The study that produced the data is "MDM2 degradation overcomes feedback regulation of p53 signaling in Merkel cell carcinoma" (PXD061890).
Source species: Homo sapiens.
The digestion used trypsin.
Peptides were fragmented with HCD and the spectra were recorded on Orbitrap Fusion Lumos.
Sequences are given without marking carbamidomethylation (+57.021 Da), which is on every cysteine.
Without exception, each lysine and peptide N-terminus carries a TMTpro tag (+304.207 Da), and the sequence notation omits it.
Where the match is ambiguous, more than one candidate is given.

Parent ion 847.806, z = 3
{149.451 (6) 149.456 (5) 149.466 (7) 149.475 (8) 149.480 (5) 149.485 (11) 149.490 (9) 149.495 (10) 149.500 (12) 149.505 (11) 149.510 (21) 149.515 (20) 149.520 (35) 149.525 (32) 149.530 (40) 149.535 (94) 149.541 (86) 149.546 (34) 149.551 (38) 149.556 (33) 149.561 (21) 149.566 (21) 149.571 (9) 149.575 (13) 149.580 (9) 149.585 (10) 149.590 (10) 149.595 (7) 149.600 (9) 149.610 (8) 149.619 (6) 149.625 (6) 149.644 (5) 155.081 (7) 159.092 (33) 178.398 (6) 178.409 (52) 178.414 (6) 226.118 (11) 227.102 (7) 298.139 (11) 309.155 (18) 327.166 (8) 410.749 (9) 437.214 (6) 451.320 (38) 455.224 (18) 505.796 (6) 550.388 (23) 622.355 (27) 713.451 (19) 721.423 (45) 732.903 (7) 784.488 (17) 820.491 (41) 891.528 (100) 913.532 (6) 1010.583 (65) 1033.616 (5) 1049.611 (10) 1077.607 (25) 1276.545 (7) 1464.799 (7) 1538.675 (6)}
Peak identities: {"451.320": "y(1)", "550.388": "y(2)", "713.451": "y(3)", "784.488": "y(4)", "913.532": "y(5)", "1010.583": "y(6)", "505.796": "y(6)^2", "1464.799": "y(11)", "732.903": "y(11)^2", "622.355": "b(3)", "721.423": "b(4)", "820.491": "b(5)", "891.528": "b(6)", "1077.607": "b(7)", "1049.611": "a(7)", "226.118": "int PGA", "298.139": "int PEA", "309.155": "int TQP-H2O", "327.166": "int TQP", "455.224": "int PGATQ", "159.092": "immonium W"}
Ranked matches:
1) MSVVVAWPGATQPEAYVK, almost certain, 99%
Calculated mass: 2540.3958 Da
Explained intensity: 41%
Organism: Homo sapiens
Residues whose order the peaks leave open: M1-V3, P8-Q12